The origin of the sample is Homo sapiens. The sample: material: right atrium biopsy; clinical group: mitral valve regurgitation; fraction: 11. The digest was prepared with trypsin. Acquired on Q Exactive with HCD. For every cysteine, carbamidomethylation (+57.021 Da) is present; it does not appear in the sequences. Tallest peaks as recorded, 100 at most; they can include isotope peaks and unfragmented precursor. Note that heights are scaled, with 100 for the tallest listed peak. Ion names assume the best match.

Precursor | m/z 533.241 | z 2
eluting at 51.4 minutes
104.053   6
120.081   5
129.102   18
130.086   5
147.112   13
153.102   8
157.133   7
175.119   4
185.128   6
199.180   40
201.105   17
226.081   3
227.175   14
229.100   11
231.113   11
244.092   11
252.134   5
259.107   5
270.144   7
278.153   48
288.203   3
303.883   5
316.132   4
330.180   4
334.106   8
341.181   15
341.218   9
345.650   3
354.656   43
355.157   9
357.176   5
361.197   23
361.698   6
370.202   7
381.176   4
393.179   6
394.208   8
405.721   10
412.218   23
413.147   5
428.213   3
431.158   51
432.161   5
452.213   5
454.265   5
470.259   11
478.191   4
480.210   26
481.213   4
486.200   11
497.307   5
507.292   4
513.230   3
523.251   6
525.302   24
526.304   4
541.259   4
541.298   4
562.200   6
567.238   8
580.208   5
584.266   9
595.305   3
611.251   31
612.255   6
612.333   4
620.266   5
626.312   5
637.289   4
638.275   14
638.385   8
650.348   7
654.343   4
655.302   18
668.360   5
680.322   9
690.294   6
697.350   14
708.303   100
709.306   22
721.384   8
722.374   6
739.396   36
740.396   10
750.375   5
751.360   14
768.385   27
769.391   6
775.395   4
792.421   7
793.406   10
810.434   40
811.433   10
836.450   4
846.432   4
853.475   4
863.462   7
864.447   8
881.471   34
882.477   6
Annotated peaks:
* 147.112 = y1 +K
* 278.153 = y2 +M
* 393.179 = y3 +D
* 480.210 = y4 +S
* 611.251 = y5 +M
* 708.303 = y6 +P
* 354.656 = y6++
* 259.107 = b2 +(pyro)-QF
* 129.102 = y1-H2O
* 130.086 = y1-NH3
* 690.294 = y6-H2O
* 345.650 = y6-H2O++
* 231.113 = a2
* 330.180 = a3
* 316.132 = int. PMS
* 334.106 = int. MSD
* 431.158 = int. PMSD
* 562.200 = int. PMSDM
* 104.053 = imm(M)
* 120.081 = imm(F)
* 355.157 = y6++ isotope
* 432.161 = int. PMSD isotope
* 481.213 = y4 isotope
* 612.255 = y5 isotope
* 709.306 = y6 isotope
Candidates:
#1 (pyro)-QFVPMSDMK, probability 0.99
PTMs: cyclisation to pyroglutamate on the N-terminus
Monoisotopic mass: 1064.4671 Da
Explained intensity: 38%
Protein match: Titin (TTN, Q8WZ42)
Location: 32920-32928
Protein's organism: Homo sapiens
Order not fixed by the main ion series: Q1-F2